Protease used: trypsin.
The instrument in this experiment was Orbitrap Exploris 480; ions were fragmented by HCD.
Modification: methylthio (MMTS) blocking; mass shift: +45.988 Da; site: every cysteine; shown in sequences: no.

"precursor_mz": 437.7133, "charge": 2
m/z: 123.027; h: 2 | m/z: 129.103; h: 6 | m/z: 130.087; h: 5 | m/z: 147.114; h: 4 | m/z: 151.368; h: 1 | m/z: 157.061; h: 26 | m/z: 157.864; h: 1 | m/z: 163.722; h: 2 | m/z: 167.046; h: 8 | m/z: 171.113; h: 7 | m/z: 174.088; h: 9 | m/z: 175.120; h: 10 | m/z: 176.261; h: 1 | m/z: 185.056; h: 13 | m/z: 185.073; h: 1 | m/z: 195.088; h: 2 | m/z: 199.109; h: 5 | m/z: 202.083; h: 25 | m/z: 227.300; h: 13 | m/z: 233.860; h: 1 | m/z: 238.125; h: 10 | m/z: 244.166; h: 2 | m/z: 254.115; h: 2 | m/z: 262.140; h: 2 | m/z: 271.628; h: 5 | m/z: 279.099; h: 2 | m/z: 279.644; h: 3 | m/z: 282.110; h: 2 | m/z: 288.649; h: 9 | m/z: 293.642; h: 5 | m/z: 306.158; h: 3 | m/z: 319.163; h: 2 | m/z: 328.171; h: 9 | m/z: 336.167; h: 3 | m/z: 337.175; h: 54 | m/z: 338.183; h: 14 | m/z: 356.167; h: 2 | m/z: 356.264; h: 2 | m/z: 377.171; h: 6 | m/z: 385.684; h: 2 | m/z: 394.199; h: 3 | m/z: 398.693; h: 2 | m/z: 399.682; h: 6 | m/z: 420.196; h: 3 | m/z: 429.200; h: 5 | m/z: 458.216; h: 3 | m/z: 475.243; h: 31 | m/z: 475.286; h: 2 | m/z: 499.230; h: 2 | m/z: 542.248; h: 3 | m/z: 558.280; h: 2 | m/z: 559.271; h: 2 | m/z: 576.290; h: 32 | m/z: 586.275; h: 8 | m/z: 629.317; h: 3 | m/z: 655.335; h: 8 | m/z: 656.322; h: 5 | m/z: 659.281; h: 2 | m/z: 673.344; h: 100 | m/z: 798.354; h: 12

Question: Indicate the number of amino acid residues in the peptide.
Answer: Number of residues: 7.

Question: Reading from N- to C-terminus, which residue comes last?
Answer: That is arginine (R).

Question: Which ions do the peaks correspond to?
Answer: 175.12 -> y1; 338.18 -> y2; 475.24 -> y3; 576.29 -> y4; 288.65 -> y4^2; 673.34 -> y5; 337.18 -> y5^2; 394.20 -> y6^2; 202.08 -> b2; 458.22 -> y3-NH3; 558.28 -> y4-H2O; 279.64 -> y4-H2O^2; 655.34 -> y5-H2O; 656.32 -> y5-NH3; 328.17 -> y5-H2O^2; 385.68 -> y6-NH3^2; 185.06 -> b2-NH3; 282.11 -> b3-NH3; 174.09 -> a2; 429.20 -> precursor-NH3^2; 171.11 -> int. PT-CO; 199.11 -> int. PT; 336.17 -> int. PTH; 499.23 -> int. PTHY

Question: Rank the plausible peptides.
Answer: SNPTHYR
How sure: 99%

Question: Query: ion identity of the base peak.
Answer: That's y5 at m/z 673.344, in other words the last 5 residues (PTHYR), charge 1+.

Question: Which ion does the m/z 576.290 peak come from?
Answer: m/z 576.290 corresponds to y4, i.e. the last 4 residues (THYR), charge 1+.

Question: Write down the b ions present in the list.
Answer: b2.

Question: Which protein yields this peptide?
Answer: Phosphoethanolamine N-methyltransferase 1 (NMT1, Q9FR44), residues 171 to 177; number of other genes with the same peptide: 6.